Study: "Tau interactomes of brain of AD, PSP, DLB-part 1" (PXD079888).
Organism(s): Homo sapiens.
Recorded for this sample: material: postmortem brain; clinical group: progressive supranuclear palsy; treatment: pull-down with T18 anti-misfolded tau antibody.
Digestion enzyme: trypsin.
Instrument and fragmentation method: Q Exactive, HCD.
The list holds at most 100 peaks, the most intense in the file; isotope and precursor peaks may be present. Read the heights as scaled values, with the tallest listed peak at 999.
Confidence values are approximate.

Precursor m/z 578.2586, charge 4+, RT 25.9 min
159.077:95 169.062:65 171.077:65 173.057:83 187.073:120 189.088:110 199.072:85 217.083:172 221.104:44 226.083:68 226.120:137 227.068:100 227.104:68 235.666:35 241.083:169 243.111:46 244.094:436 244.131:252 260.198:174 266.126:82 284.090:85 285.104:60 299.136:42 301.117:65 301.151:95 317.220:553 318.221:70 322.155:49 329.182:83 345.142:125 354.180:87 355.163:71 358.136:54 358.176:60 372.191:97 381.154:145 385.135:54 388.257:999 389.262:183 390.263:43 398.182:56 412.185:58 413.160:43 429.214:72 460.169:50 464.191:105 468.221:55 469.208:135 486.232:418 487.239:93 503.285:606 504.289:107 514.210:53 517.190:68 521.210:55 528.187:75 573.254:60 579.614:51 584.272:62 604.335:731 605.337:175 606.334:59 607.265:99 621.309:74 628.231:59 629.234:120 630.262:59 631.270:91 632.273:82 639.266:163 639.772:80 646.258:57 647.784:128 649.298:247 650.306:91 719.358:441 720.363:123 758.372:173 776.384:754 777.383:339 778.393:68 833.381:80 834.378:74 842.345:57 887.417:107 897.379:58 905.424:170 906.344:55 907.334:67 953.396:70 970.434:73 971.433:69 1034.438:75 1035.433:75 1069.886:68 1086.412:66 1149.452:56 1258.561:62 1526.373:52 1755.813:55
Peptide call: KDQGGYTM(+15.99)HQDQEGDTDAGLK
Estimated confidence: 99%
Modified residues: oxidation on M8
Chemical formula: C93H144N28O39S
Calculated monoisotopic mass: 2308.9866 Da
Share of listed intensity explained: 78%
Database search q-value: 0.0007
Protein: Microtubule-associated protein tau (MAPT, P10636)
Organism: Homo sapiens
Neutral mass: 2309.005 Da
Interpreted peaks: 159.077 int. EG-CO | 169.062 int. EG-H2O | 173.057 int. GD | 187.073 int. EG | 189.088 int. DT-CO | 199.072 int. DT-H2O | 217.083 int. DT | 226.120 b2-H2O | 227.104 b2-NH3 | 243.111 int. QGG | 244.094 int. DQ | 244.131 b2 | 260.198 y2 | 266.126 int. HQ | 285.104 int. M(+15.99)H | 301.117 int. DQG | 317.220 y3 | 318.221 y3 M+1 | 345.142 int. TDAG | 354.180 b3-H2O | 355.163 b3-NH3 | 358.136 int. DQGG | 372.191 b3 | 381.154 int. HQD | 388.257 y4 | 389.262 y4 M+1 | 390.263 y4 M+2 | 412.185 b4-NH3 | 413.160 int. M(+15.99)HQ | 429.214 b4 | 468.221 b5-H2O | 469.208 b5-NH3 | 486.232 b5 | 487.239 b5 M+1 | 503.285 y5 | 504.289 y5 M+1 | 514.210 int. TM(+15.99)HQ | 528.187 int. M(+15.99)HQD | 604.335 y6 | 605.337 y6 M+1 | 606.334 y6 M+2 | 630.262 b11-H2O^2 | 639.266 b11^2 | 639.772 b11^2 M+1 | 649.298 b6 | 650.306 b6 M+1 | 719.358 y7 | 720.363 y7 M+1 | 758.372 y8-H2O | 776.384 y8 | 777.383 y8 M+1 | 778.393 y8 M+2 | 833.381 b8-CH4SO | 834.378 b8-CH4SO M+1 | 887.417 y9-H2O | 897.379 b8 | 905.424 y9 | 1034.438 b9 | 1035.433 b9 M+1 | 1258.561 y12-H2O